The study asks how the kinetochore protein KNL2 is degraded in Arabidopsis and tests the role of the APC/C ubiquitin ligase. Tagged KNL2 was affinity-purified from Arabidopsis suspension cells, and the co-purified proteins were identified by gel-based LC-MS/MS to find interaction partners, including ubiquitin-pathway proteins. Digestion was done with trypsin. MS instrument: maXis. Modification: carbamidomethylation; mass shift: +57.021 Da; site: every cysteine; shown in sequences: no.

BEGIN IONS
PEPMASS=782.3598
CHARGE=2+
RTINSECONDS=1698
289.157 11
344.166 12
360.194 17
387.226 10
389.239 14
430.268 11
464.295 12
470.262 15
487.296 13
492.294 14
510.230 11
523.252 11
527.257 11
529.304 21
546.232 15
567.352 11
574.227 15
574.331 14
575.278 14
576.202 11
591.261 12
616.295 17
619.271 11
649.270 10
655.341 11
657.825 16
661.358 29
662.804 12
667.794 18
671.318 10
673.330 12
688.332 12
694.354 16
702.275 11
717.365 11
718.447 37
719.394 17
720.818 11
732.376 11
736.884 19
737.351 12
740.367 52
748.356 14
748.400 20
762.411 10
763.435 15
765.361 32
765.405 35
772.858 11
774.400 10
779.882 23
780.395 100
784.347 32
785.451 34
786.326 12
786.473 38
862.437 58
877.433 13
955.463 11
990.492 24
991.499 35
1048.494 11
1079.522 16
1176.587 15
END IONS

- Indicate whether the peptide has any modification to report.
  No, none to report.

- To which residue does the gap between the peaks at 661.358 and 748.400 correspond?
  Observed 87.042, residue mass 87.032, matched to serine (S).

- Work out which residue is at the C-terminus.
  Arginine, symbol R.

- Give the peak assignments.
  289.157 [y2 +NR]; 487.296 [y4 +VV]; 574.331 [y5 +S]; 661.358 [y6 +S]; 748.400 [y7 +S]; 862.437 [y8 +N]; 990.492 [y9 +Q]; 1176.587 [y10 +W]; 574.227 [b5]; 702.275 [b6 +Q]; 546.232 [a5]

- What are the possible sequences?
  #1 TNDGWQNSSSVVNR, almost certain

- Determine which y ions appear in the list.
  y2, y4, y5, y6, y7, y8, y9 and y10.

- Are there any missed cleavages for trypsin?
  None.

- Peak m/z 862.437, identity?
  m/z 862.437, ion y8, the last 8 residues (NSSSVVNR), charge 1+.

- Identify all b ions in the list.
  b5 and b6.